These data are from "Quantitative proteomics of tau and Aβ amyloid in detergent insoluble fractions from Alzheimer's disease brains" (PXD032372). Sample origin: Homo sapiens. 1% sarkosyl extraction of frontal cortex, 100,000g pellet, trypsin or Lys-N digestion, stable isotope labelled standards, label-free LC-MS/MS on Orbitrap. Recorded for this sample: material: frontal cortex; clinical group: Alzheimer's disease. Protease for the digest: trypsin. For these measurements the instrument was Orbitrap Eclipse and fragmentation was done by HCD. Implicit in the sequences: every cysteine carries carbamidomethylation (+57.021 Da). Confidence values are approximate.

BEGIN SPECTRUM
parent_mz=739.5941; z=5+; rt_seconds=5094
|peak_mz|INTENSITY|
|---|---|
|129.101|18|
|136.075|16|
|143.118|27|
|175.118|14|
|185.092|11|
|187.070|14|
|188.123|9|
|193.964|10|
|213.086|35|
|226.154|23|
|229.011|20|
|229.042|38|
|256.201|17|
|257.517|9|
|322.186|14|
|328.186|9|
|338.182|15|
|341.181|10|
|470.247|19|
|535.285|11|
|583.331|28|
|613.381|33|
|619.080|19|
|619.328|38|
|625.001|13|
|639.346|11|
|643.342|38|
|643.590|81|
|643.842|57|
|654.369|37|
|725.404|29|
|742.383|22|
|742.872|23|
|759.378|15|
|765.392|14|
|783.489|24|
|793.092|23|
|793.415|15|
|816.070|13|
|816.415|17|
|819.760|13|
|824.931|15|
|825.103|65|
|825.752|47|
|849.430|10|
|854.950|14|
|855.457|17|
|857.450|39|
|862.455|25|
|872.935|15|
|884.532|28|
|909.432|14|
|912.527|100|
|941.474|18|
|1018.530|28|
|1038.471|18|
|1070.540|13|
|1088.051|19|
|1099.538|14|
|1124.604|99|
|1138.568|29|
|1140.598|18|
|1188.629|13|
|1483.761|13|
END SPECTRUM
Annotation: 175.118 = y1, 470.247 = y4, 583.331 = y5, 654.369 = y6, 725.404 = y7, 941.474 = y9, 338.182 = y10³⁺, 1099.538 = y11, 1483.761 = y15, 742.383 = y15²⁺, 854.950 = y17²⁺, 1018.530 = y20²⁺, 1188.629 = y24²⁺, 825.103 = y25³⁺, 857.450 = y26³⁺, 613.381 = b5, 783.489 = b7, 912.527 = b8, 1124.604 = b10, 884.532 = a8, 341.181 = int. PAAT, 535.285 = int. PPPAAT, 855.457 = y17²⁺ 13C
Top candidate: RPVFILGEPDPPPAATPVMPKPSSLSADTAALSHAR [very likely]
Molecular formula: C165H265N45O49S
Calculated monoisotopic mass: 3692.9349 Da
Cleavages seen: 17 of 35
Protein: Microtubule-associated serine/threonine-protein kinase 3 (MAST3, O60307)
Order not shown by the fragments: R1-I5, L6-G7, P9-D10, P13-T16, P17-M19, P20-K21, P22-L25, D28-T29, S33-A35